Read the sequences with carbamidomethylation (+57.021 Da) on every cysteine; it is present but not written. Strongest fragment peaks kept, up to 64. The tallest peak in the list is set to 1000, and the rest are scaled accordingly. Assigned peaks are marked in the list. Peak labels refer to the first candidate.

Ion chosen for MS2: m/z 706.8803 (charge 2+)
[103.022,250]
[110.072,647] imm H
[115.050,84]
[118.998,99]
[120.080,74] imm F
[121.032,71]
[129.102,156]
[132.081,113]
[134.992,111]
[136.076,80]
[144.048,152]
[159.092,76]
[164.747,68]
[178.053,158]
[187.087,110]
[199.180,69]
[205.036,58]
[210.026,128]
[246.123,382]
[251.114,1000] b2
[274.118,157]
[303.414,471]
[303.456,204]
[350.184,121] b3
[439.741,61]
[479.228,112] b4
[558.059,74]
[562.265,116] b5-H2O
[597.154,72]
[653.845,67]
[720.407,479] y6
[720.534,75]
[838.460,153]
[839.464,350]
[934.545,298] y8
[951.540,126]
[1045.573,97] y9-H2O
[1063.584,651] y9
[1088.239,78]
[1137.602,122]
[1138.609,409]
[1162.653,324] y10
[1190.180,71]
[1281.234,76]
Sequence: [+42.0106]-AHVETIPVTTFR
Assignment confidence: 90%
Elemental formula: C64H101N17O19
Monoisotopic mass: 1411.7460 Da
Backbone bonds with an ion: 4 of 11
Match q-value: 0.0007
Protein match: Transcription-associated protein 1 (Dvir\GJ20435, A0A0Q9WH85)
Residues: 2-13
Order not shown by the fragments: A1-H2, T5-I6, P7-R12

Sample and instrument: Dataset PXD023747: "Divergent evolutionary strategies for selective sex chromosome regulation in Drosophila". The analysed material came from Drosophila virilis. The study asks how the dosage compensation complex selects X-chromosome binding sites in Drosophila virilis compared with D. melanogaster. FLAG-tagged virilis MSL2 was affinity-purified and its interacting proteins identified by label-free mass spectrometry against FLAG-only control pull-downs, with 4 biological replicates each. Sample details: treatment: FLAG pull-down of MSL2vir-FLAG; extract: anti-FLAG affinity purification, on-bead tryptic digest. Proteins were cut into peptides with trypsin. Fragmentation: HCD; instrument: Q Exactive HF.